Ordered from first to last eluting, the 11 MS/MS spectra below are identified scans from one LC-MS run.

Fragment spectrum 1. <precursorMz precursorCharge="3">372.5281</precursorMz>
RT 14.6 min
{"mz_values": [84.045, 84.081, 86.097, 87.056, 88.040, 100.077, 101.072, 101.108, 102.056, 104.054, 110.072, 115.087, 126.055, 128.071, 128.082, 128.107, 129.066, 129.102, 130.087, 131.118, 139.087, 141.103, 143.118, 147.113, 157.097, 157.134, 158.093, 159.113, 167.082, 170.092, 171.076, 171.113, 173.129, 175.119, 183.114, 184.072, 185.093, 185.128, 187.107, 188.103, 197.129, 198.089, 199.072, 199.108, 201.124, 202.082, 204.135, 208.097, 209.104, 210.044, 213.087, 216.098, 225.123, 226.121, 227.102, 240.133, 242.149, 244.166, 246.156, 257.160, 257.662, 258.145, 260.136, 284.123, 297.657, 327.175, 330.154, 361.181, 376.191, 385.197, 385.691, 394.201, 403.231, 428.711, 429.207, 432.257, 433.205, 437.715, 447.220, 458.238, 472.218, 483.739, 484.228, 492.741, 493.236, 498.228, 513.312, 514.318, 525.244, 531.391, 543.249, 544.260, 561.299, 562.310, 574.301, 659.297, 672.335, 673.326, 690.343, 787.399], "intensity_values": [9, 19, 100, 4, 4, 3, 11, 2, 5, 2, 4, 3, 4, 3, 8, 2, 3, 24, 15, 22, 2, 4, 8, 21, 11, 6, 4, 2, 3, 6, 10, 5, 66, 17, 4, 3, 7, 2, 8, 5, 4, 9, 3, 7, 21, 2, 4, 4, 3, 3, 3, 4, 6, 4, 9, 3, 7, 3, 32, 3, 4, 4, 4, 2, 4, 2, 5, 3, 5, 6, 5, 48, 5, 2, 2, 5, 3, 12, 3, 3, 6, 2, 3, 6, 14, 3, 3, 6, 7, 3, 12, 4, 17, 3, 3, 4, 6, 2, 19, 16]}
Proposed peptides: {"SIQPEEKER": 0.99}
Error: +0.6 ppm; Matched intensity: 49%; Order not shown by the fragments: S1-I2, K7-E8
Ion assignments: 86.10 (L/I immonium) | 173.13 (a2) | 394.20 (y6^2) | 201.12 (b2) | 690.34 (y5) | 84.08 (K-17 immonium) | 175.12 (y1) | 561.30 (y4) | 787.40 (y6) | 101.07 (Q immonium) | 84.05 (E-18 immonium) | 227.10 (internal PE) | 242.15 (internal IQ) | 199.11 (internal PE-28) | 385.20 (y6-18^2) | 672.34 (y5-18) | 432.26 (y3) | 102.06 (E immonium) | 385.69 (y6-17^2) | 183.11 (b2-18) | 258.15 (internal EK) | 226.12 (internal QP) | 158.09 (y1-17) | 240.13 (internal EK-18) | 101.11 (K immonium)

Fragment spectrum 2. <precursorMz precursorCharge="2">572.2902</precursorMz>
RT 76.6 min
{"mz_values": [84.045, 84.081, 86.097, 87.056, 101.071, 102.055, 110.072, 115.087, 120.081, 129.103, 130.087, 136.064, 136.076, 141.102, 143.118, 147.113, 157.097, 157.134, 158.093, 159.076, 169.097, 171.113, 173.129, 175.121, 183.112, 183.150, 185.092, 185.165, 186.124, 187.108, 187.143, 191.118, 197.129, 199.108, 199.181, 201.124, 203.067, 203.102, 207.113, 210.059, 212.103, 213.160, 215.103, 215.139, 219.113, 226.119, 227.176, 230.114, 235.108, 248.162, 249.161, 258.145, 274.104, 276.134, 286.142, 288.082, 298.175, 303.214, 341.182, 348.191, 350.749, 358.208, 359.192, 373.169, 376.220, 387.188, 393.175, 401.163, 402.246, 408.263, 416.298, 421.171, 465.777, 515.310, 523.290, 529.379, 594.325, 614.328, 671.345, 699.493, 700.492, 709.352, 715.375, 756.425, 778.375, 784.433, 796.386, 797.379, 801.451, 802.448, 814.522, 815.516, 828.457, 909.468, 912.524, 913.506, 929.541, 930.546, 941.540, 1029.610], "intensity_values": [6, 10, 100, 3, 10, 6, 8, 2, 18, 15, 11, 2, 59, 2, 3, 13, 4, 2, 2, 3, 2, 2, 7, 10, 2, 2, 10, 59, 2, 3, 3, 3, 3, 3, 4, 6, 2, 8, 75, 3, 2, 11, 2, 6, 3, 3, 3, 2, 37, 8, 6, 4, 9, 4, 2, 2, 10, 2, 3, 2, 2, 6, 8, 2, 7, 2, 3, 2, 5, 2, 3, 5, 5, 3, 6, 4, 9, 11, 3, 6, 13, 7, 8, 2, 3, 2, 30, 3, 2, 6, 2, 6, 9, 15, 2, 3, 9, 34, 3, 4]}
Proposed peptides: {"AYISDAFQTK": 0.99}
Error: +4.4 ppm; Matched intensity: 58%; Order not shown by the fragments: A1-Y2
Ion assignments: 86.10 (L/I immonium) | 207.11 (a2) | 136.08 (Y immonium) | 235.11 (b2) | 796.39 (y7) | 120.08 (F immonium) | 129.10 (y1-18) | 909.47 (y8) | 147.11 (y1) | 130.09 (y1-17) | 101.07 (Q immonium) | 84.08 (K-17 immonium) | 274.10 (internal SDA) | 594.33 (y5) | 248.16 (y2) | 359.19 (y3-17) | 709.35 (y6) | 376.22 (y3) | 173.13 (internal IS-28) | 84.05 (Q-17 immonium) | 201.12 (internal IS) | 358.21 (y3-18) | 523.29 (y4) | 421.17 (internal SDAF) | 276.13 (internal FQ) | 219.11 (internal AF) | 191.12 (internal AF-28) | 778.38 (y7-18) | 212.10 (internal QT-18) | 203.07 (internal SD) | 230.11 (internal QT) | 183.11 (internal IS-18) | 387.19 (internal ISDA) | 348.19 (b3)
Likely interfering peptide: TTLLTPDQVR/2 at m/z 572.32, with 175.12 (y1) | 203.10 (b2) | 402.25 (y3) | 614.33 (y5) | 715.38 (y6) | 828.46 (y7) | 941.54 (y8)

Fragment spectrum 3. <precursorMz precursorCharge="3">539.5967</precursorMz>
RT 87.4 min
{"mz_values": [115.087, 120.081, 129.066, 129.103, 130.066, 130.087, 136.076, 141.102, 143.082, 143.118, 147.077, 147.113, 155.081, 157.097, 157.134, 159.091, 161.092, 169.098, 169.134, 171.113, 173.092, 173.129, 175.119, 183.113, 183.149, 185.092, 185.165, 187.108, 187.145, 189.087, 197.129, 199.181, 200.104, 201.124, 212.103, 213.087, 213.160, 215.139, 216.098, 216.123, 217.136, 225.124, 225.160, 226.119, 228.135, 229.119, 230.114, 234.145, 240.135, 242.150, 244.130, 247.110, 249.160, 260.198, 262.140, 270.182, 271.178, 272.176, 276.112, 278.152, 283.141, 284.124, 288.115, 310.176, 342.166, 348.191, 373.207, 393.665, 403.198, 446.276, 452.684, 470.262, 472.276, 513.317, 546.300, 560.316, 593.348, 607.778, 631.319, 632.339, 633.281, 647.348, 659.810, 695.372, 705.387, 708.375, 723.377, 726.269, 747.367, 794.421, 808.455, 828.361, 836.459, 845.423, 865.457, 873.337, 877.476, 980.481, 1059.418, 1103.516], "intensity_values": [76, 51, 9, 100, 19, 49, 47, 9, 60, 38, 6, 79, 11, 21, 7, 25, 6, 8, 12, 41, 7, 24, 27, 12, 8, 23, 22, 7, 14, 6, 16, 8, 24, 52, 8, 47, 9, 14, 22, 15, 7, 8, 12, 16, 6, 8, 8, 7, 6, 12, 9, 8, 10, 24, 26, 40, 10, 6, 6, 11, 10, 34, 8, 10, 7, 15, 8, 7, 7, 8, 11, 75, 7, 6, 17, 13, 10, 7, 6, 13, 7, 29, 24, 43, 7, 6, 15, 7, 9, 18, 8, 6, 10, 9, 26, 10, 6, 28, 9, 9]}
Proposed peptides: {"AAGVSQEEHDFWIK": 0.99}
Error: +3.2 ppm; Matched intensity: 32%; Order not shown by the fragments: S5-Q6
Ion assignments: 129.10 (y1-18) | 147.11 (y1) | 115.09 (a2) | 143.08 (b2) | 120.08 (F immonium) | 130.09 (y1-17) | 159.09 (W immonium) | 659.81 (y10^2) | 200.10 (b3) | 260.20 (y2) | 226.12 (internal GVS-18) | 593.35 (y4) | 845.42 (y6) | 1103.52 (y8) | 244.13 (internal GVS) | 446.28 (y3) | 607.78 (y9-17^2) | 708.38 (y5) | 228.14 (internal AGV)

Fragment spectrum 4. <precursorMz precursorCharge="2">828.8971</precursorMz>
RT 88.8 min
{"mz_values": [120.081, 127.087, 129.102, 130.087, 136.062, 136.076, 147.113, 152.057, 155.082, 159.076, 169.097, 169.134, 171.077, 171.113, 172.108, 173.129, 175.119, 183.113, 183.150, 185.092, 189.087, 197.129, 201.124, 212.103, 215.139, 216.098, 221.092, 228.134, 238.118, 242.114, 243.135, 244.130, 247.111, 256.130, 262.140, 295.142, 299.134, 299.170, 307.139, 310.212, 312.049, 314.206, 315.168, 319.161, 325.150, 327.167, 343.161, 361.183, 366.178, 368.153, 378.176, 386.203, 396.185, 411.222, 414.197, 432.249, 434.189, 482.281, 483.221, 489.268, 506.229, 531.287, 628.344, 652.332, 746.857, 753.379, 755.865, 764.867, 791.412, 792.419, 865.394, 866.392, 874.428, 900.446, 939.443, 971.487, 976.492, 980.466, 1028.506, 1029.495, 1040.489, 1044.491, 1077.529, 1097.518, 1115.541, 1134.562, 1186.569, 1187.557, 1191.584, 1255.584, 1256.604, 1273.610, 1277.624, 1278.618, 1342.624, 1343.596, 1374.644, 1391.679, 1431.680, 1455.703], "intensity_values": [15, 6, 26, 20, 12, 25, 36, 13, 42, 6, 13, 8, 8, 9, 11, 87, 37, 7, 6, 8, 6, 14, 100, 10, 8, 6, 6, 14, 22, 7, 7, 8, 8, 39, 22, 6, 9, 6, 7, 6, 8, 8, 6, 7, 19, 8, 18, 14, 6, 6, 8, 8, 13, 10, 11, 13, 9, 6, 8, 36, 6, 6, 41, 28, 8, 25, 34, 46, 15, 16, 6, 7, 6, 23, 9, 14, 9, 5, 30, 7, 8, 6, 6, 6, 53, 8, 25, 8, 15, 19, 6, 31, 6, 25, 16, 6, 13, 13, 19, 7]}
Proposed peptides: {"GAPGTSASGAFTYGGLDK": 0.99}
Error: +0.3 ppm; Matched intensity: 43%; Order not shown by the fragments: G1-A2, G15-L16
Ion assignments: 1115.54 (y11) | 764.87 (y16^2) | 256.13 (internal PGT) | 489.27 (y5) | 147.11 (y1) | 755.87 (y16-18^2) | 1273.61 (y13) | 1028.51 (y10) | 652.33 (y6) | 129.10 (y1-18) | 753.38 (y7) | 136.08 (Y immonium) | 1186.57 (y12) | 900.45 (y8) | 238.12 (internal PGT-18) | 262.14 (y2) | 130.09 (y1-17) | 1431.68 (y15) | 343.16 (internal PGTS) | 120.08 (F immonium) | 228.13 (internal GGL) | 971.49 (y9) | 432.25 (y4) | 1374.64 (y14) | 414.20 (internal PGTSA) | 483.22 (internal AFTY) | 244.13 (y2-18) | 327.17 (internal APGT) | 216.10 (internal ASG) | 366.18 (b5-18)

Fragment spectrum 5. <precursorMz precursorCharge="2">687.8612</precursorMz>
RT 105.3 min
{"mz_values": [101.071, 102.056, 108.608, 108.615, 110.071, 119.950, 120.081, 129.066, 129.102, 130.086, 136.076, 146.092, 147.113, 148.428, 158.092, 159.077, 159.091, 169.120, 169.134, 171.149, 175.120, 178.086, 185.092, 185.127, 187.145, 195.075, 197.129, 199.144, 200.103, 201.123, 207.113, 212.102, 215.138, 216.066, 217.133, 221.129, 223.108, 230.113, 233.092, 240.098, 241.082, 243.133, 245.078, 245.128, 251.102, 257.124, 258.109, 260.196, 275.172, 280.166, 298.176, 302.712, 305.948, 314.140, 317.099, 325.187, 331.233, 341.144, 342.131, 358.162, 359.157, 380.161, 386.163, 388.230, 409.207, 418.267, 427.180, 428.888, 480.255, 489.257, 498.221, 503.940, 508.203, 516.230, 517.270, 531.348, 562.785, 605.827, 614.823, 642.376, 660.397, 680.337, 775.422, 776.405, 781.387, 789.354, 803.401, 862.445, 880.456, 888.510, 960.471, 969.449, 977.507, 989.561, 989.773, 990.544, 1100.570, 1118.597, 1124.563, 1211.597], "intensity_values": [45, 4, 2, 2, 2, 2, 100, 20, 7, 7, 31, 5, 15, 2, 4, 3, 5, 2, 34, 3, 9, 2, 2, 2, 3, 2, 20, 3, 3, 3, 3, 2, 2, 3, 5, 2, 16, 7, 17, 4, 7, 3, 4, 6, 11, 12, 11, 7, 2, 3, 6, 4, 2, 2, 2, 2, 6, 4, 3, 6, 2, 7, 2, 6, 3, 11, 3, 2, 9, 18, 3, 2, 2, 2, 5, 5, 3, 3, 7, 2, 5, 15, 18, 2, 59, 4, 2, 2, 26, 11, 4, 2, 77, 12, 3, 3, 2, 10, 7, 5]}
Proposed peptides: {"GAQETIDELSAIK": 0.99}
Error: +2.9 ppm; Matched intensity: 26%; Order not shown by the fragments: G1-A2
Ion assignments: 101.07 (a2) | 129.07 (b2) | 775.42 (y7) | 147.11 (y1) | 989.56 (y9) | 257.12 (b3) | 418.27 (y4) | 888.51 (y8) | 1118.60 (y10) | 614.82 (y11-18^2) | 129.10 (y1-18) | 130.09 (y1-17) | 260.20 (y2) | 358.16 (internal IDE) | 331.23 (y3) | 1211.60 (b12-17) | 531.35 (y5) | 660.40 (y6) | 341.14 (internal QET-18) | 240.10 (b3-17) | 102.06 (E immonium) | 1100.57 (y10-18) | 642.38 (y6-18) | 359.16 (internal QET) | 386.16 (b4)
Likely interfering peptide: YSFPVTYENVR/2 at m/z 687.84, with 175.12 (y1) | 251.10 (b2) | 388.23 (y3) | 517.27 (y4) | 680.34 (y5) | 781.39 (y6) | 880.46 (y7) | 977.51 (y8)

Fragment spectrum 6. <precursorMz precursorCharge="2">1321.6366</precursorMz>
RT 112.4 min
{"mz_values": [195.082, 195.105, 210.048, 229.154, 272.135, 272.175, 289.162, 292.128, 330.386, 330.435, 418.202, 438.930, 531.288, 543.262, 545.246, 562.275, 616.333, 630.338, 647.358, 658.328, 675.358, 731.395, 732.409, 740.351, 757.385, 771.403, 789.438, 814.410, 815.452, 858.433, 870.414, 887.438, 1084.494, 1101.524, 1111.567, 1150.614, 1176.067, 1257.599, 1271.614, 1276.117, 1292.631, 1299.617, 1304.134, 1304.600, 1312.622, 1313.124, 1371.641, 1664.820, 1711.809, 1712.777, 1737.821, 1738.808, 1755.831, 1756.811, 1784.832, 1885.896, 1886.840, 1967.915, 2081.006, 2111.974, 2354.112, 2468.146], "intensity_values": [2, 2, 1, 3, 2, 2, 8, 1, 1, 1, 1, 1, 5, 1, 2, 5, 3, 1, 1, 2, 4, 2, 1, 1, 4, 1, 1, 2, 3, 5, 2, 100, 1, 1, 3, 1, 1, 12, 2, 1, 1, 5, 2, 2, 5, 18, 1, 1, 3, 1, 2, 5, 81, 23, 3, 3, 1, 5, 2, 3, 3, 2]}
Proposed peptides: {"YQNRIPDPC[Carbamidomethyl]NIGLNETPEIENR": 0.99}
Error: +1.2 ppm; Matched intensity: 77%; Order not shown by the fragments: Y1-Q2, N3-R4, P6-D7, P8-I11, G12-L13, N14-E15, P17-E18
Ion assignments: 887.44 (b7) | 1755.83 (y15) | 1313.12 (precursor-17^2) | 289.16 (y2) | 1967.92 (y17) | 562.28 (b4) | 1738.81 (y15-17) | 1312.62 (precursor-18^2) | 531.29 (y4) | 858.43 (y7) | 757.39 (y6) | 675.36 (b5) | 1784.83 (b15) | 2354.11 (b20) | 2111.97 (b18) | 1885.90 (b16) | 545.25 (b4-17) | 1271.61 (y11) | 1737.82 (y15-18) | 658.33 (b5-17) | 2468.15 (b21) | 870.41 (b7-17) | 272.14 (y2-17) | 2081.01 (y18) | 292.13 (b2) | 740.35 (y6-17) | 418.20 (y3) | 1371.64 (b11) | 1101.52 (y9) | 1176.07 (y20^2) | 1084.49 (y9-17) | 647.36 (a5)

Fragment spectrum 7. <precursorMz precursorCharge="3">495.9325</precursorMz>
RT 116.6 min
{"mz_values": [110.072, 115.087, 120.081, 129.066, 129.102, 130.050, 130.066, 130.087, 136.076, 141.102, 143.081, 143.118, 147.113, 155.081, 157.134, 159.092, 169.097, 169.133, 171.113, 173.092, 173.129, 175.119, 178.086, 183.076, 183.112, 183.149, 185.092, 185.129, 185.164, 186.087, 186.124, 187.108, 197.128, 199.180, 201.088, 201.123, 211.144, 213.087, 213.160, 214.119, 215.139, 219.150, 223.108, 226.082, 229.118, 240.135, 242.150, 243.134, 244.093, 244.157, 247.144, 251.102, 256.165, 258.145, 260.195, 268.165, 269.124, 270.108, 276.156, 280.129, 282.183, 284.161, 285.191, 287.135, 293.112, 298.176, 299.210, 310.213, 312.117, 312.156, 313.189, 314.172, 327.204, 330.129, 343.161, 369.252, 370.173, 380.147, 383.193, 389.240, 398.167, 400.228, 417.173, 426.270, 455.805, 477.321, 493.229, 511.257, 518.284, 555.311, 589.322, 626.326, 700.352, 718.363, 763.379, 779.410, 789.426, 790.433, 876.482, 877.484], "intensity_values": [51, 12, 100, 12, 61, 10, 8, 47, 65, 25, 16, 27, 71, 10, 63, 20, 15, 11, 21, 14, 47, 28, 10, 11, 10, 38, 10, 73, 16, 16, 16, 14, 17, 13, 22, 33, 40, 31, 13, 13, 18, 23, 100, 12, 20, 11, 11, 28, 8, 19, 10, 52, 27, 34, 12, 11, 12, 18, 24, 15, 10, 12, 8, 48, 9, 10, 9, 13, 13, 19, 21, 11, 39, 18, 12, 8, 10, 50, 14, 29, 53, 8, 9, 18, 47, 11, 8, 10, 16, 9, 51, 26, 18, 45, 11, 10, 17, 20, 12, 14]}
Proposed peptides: {"LAAAVENVEAELEK": 0.99}
Error: +2.3 ppm; Matched intensity: 31%; Order not shown by the fragments: L1-A2, N7-V8
Ion assignments: 185.13 (b2) | 147.11 (y1) | 157.13 (a2) | 129.10 (y1-18) | 589.32 (y5) | 130.09 (y1-17) | 718.36 (y6) | 327.20 (b4) | 258.15 (y2-18) | 389.24 (y3) | 256.17 (b3) | 276.16 (y2) | 313.19 (internal AAAV) | 700.35 (y6-18) | 426.27 (b5) | 330.13 (internal EAE) | 518.28 (y4) | 312.12 (internal EAE-18) | 214.12 (internal AAA) | 343.16 (internal VEN) | 314.17 (internal AEL) | 242.15 (internal AAV) | 299.21 (a4) | 555.31 (b6) | 130.07 (y2-17^2)

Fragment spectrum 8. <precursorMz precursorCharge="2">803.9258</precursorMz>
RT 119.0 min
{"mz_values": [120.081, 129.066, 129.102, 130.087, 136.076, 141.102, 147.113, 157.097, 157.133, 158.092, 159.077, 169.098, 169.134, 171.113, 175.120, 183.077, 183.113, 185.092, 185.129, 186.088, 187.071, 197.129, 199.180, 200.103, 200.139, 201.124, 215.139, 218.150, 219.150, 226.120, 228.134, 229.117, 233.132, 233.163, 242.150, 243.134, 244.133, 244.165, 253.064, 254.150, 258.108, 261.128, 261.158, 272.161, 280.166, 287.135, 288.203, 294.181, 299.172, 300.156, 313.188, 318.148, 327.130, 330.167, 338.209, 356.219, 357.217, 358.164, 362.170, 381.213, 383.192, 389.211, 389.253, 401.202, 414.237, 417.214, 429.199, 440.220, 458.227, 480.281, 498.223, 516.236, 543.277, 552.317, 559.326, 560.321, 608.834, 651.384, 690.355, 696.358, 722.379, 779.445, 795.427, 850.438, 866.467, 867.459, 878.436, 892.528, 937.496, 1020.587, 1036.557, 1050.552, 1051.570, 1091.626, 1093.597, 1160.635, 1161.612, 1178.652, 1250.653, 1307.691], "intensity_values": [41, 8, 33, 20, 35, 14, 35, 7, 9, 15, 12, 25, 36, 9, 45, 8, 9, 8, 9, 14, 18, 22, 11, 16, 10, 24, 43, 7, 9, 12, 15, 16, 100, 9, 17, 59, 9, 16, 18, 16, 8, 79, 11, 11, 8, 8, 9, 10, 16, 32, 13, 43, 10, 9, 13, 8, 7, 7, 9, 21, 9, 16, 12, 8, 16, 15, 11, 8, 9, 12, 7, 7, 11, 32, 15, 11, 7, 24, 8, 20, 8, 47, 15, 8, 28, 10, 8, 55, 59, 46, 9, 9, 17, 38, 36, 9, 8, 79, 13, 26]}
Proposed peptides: {"ADLESAQLQVYTLR": 0.99}
Error: +0.5 ppm; Matched intensity: 32%; Order not shown by the fragments: A1-D2
Ion assignments: 1178.65 (y10) | 892.53 (y7) | 779.45 (y6) | 1020.59 (y8) | 175.12 (y1) | 1091.63 (y9) | 136.08 (Y immonium) | 300.16 (b3) | 552.32 (y4) | 1307.69 (y11) | 651.38 (y5) | 187.07 (b2) | 795.43 (precursor-17^2) | 158.09 (y1-17) | 313.19 (internal AQL) | 389.25 (y3) | 159.08 (a2) | 272.16 (a3) | 429.20 (b4) | 1160.64 (y10-18) | 330.17 (internal LES) | 288.20 (y2) | 401.20 (a4) | 287.14 (internal SAQ) | 498.22 (b5-18) | 358.16 (internal DLE) | 516.24 (b5)

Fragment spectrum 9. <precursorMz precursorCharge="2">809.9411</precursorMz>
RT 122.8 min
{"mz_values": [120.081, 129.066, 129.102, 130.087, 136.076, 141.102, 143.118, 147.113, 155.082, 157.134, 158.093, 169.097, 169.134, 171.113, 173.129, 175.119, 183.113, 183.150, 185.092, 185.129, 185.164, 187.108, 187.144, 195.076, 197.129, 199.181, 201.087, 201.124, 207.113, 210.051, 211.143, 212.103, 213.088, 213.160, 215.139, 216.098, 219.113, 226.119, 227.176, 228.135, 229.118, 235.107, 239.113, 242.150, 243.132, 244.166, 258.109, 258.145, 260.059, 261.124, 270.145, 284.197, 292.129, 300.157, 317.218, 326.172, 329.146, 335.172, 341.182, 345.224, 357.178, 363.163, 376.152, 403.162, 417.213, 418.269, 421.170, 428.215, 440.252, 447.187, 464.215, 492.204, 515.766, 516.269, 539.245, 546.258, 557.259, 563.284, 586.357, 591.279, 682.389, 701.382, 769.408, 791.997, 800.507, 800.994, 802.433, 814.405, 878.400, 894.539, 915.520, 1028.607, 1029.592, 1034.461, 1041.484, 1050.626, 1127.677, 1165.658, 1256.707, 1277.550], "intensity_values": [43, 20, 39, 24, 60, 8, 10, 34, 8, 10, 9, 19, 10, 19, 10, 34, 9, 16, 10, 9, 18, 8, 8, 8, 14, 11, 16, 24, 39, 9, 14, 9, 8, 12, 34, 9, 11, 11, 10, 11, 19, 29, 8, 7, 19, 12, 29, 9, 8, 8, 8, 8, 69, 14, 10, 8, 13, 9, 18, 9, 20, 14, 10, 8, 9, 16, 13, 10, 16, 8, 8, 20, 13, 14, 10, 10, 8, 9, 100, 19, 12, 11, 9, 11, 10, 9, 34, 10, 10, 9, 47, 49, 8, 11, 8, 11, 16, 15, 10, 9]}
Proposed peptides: {"AYGAEVILTDPATAVK": 0.99}
Error: +3.9 ppm; Matched intensity: 48%; Order not shown by the fragments: A1-Y2, P11-A12, A14-V15
Ion assignments: 586.36 (y6) | 292.13 (b3) | 136.08 (Y immonium) | 1028.61 (y10) | 915.52 (y9) | 129.10 (y1-18) | 207.11 (a2) | 147.11 (y1) | 802.43 (y8) | 258.11 (internal GAE) | 235.11 (b2) | 130.09 (y1-17) | 492.20 (b5) | 357.18 (internal GAEV) | 591.28 (b6) | 341.18 (internal PATA) | 1127.68 (y11) | 440.25 (internal PATAV) | 418.27 (y4) | 300.16 (internal AEV) | 363.16 (b4) | 421.17 (internal YGAE) | 701.38 (y7) | 1256.71 (y12) | 317.22 (y3) | 335.17 (a4) | 563.28 (a6) | 464.22 (a5) | 270.15 (internal PAT)

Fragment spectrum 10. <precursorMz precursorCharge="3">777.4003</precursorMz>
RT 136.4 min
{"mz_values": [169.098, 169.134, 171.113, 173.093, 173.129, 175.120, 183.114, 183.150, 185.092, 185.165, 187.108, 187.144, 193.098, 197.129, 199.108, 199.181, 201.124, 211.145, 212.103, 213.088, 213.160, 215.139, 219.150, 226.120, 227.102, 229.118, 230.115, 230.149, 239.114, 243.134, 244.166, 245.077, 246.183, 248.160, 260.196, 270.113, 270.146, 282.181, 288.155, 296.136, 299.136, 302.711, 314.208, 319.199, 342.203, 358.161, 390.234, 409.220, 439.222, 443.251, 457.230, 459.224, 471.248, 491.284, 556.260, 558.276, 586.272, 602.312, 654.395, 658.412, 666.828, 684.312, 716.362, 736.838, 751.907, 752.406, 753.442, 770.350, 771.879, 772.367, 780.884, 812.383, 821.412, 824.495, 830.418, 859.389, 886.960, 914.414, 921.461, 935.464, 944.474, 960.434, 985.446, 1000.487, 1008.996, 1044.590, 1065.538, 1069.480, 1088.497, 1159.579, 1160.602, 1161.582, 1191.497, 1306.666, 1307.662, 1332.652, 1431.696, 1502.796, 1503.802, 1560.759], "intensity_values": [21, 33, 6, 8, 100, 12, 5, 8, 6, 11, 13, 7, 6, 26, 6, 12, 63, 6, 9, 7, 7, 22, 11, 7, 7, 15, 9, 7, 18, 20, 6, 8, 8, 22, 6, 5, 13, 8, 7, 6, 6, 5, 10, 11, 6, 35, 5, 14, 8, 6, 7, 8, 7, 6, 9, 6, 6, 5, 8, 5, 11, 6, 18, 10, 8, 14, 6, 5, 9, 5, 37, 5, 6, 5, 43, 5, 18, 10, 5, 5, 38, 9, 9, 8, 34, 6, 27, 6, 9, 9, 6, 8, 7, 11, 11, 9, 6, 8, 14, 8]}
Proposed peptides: {"SILEDLVEVEQQRGNETAATK": 0.99}
Error: +1.3 ppm; Matched intensity: 56%; Order not shown by the fragments: S1-I2, Q11-E16, T20-K21
Ion assignments: 173.13 (a2) | 201.12 (b2) | 830.42 (y15^2) | 944.47 (y17^2) | 780.88 (y14^2) | 358.16 (internal LED) | 1009.00 (y18^2) | 1065.54 (y19^2) | 215.14 (internal LE-28) | 248.16 (y2) | 243.13 (internal LE) | 716.36 (y13^2) | 886.96 (y16^2) | 229.12 (internal DL) | 187.11 (y4-17^2) | 319.20 (y3) | 185.17 (internal LV-28) | 666.83 (y12^2) | 314.21 (b3) | 1332.65 (y12) | 771.88 (y14-18^2) | 1000.49 (y18-17^2) | 173.09 (internal TA) | 245.08 (internal ED) | 1560.76 (y14) | 213.16 (internal LV) | 230.15 (y2-18) | 457.23 (internal EDLV) | 471.25 (internal ILED) | 443.25 (b4) | 558.28 (b5) | 342.20 (internal LVE) | 491.28 (y5) | 821.41 (y15-18^2) | 390.23 (y4) | 183.11 (b2-18) | 772.37 (y14-17^2) | 935.46 (y17-18^2) | 602.31 (y11^2)

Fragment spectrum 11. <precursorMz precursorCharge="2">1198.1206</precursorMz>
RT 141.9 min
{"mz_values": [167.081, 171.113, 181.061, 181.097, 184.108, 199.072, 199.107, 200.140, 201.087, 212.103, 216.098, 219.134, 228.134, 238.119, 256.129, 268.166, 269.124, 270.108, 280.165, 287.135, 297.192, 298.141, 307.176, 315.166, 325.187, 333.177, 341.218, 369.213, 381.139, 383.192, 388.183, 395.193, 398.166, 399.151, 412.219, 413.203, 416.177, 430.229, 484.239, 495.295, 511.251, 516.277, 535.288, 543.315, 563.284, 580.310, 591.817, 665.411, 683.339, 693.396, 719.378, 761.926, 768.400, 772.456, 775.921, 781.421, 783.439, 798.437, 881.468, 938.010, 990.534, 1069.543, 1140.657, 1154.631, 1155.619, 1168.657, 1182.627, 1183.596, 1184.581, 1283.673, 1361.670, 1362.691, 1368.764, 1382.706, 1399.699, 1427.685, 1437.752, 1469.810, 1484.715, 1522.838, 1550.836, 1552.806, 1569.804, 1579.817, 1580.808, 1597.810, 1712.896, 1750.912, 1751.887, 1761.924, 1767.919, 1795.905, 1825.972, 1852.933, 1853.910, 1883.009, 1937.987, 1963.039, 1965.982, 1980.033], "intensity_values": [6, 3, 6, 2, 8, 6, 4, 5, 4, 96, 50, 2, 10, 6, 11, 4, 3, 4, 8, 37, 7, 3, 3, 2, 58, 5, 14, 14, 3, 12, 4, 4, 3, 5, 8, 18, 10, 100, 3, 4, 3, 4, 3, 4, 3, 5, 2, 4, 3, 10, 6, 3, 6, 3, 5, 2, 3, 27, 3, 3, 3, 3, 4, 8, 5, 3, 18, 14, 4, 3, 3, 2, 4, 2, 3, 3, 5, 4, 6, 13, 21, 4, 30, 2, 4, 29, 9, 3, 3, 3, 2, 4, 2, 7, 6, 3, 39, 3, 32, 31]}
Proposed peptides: {"SQAEPGLDQTRPFGIPTGLPNLS": 0.99}
Error: +3.6 ppm; Matched intensity: 71%; Order not shown by the fragments: S1-Q2, D8-Q9, R11-F13, P16-T17, L22-S23
Ion assignments: 430.23 (y4) | 212.10 (internal PN) | 325.19 (internal LPN) | 216.10 (b2) | 287.14 (b3) | 1965.98 (b19) | 1980.03 (y19) | 1569.80 (a15) | 1597.81 (b15) | 798.44 (y8) | 413.20 (y4-17) | 369.21 (internal GIPT) | 383.19 (internal PGLD) | 256.13 (internal PTG) | 416.18 (b4) | 228.13 (internal NL) | 1712.90 (y16) | 184.11 (internal PN-28) | 412.22 (y4-18) | 1852.93 (b18) | 1484.72 (b14) | 238.12 (internal PTG-18) | 199.07 (b2-17) | 200.14 (internal NL-28) | 580.31 (internal PTGLPN) | 333.18 (y3) | 399.15 (b4-17) | 1469.81 (y14) | 1368.76 (y13) | 388.18 (a4) | 199.11 (internal PT) | 201.09 (internal AE) | 543.32 (y5) | 270.11 (b3-17) | 1795.91 (b17) | 268.17 (internal PGL) | 1883.01 (y18) | 398.17 (b4-18) | 1963.04 (y19-17) | 1427.69 (b13) | 171.11 (internal GL) | 1399.70 (a13) | 990.53 (y19^2) | 298.14 (internal AEP) | 269.12 (b3-18) | 683.34 (b7) | 511.25 (internal PGLDQ) | 315.17 (y3-18) | 181.10 (internal PT-18) | 1825.97 (y17) | 219.13 (y2)

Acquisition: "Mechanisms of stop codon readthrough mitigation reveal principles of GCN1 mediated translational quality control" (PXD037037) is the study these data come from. Species in the dataset: Caenorhabditis elegans and Homo sapiens. Digestion: trypsin. Spectra were acquired by HCD fragmentation; the instrument was Q Exactive HF.